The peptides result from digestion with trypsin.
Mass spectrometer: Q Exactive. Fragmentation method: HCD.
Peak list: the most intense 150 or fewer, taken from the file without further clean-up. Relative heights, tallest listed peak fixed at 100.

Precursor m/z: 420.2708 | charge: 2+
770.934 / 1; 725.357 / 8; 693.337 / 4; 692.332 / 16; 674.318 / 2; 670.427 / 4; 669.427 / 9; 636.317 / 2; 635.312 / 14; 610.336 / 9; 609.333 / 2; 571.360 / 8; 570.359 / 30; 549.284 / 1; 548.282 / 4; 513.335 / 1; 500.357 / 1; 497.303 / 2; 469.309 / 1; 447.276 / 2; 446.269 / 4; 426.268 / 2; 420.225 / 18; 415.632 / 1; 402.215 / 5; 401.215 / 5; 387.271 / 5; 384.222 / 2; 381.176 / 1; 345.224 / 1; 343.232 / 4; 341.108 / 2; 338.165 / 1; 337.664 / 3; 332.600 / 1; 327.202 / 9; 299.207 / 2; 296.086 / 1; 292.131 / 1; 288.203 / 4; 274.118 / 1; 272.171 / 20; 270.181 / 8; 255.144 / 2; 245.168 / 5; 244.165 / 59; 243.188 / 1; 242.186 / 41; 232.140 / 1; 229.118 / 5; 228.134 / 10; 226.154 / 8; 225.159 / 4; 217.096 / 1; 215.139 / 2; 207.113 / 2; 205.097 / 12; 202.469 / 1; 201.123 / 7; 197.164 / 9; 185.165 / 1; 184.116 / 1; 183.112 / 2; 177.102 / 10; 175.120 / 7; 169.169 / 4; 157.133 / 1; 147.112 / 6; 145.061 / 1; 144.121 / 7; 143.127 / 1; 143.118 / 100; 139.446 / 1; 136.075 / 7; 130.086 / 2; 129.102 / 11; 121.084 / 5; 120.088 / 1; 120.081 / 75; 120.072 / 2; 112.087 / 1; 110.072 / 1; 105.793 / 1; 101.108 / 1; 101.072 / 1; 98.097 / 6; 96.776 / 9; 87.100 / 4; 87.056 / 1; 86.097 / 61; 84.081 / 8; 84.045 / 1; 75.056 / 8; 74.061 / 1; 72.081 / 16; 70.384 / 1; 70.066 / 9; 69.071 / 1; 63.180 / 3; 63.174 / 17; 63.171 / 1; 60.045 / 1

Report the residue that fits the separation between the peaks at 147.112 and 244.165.
The residue matching the gap of 97.053 is proline (P), residue mass 97.053.

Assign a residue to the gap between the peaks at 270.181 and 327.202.
The observed gap, 57.021, agrees with the residue mass of glycine (G), 57.021.

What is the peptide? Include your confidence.
[+57.0215]-IVGGIVPK [90%]

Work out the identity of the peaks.
- 143.118: a1
- 86.097: immonium L/I
- 244.165: y2
- 242.186: a2
- 570.359: y6
- 72.081: immonium V
- 129.102: y1-H2O
- 228.134: int. GGI
- 70.066: immonium P
- 669.427: y7
- 327.202: b3
- 226.154: y2-H2O
- 84.081: immonium K-NH3
- 571.360: y6 13C
- 270.181: b2
- 144.121: a1 13C
- 147.112: y1
- 245.168: y2 13C
- 87.100: immonium L/I 13C
- 343.232: y3
- 670.427: y7 13C
- 299.207: a3
- 384.222: b4
- 130.086: y1-NH3
- 497.303: b5
- 243.188: a2 13C
- 513.335: y5
- 101.108: immonium K
- 469.309: a5

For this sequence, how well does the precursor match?
The calculated m/z is 420.2711, so the error is -0.7 ppm.

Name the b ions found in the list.
b2, b3, b4 and b5.